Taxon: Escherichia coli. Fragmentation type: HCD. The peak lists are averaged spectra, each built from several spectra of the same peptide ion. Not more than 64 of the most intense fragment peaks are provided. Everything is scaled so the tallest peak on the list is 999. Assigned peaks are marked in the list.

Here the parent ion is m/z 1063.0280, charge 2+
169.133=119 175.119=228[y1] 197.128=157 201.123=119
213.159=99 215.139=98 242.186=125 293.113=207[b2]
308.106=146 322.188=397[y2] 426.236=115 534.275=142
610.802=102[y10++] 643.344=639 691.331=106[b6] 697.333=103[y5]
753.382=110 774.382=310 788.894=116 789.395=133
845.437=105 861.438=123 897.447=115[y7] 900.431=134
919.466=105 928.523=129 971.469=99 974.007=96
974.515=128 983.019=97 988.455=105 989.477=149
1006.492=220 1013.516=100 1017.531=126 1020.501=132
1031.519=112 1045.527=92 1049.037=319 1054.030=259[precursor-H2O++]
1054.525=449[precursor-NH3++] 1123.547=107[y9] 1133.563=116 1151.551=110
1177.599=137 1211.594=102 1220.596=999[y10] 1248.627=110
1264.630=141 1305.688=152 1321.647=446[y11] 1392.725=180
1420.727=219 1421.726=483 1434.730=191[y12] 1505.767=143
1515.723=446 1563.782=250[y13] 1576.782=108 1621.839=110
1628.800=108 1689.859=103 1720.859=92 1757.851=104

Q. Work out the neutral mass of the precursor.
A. (m/z − 1.00728) × 2 = 2124.041 Da.

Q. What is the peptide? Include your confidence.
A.
1. YELGVEITPPESIYPDFR | confident, 99%

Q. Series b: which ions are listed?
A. b2 and b6.

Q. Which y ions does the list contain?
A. y1, y2, y5, y7, y9, y10, y11, y12 and y13.

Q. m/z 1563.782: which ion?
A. m/z 1563.782 is y13: the last 13 residues (EITPPESIYPDFR), charge 1+.

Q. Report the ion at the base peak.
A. m/z 1220.596 is y10: the last 10 residues (PPESIYPDFR), charge 1+.